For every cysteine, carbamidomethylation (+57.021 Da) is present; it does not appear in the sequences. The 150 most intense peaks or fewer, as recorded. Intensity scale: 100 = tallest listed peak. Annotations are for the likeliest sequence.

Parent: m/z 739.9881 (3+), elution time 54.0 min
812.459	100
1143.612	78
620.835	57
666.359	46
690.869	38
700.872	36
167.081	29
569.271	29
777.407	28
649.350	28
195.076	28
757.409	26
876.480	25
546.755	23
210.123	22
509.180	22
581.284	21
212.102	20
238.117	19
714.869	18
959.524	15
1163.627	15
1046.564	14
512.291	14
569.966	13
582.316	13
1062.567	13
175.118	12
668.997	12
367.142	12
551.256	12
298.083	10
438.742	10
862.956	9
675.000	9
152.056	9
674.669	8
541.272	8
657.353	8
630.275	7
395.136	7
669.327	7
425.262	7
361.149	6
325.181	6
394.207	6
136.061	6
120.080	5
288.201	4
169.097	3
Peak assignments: -
Ranking: no peptide assigned

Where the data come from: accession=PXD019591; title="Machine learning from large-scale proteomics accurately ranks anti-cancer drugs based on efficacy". Sample source (organism): Homo sapiens. Experimental condition: material: cancer cell line. Digestion: trypsin. MS used: Q Exactive Plus.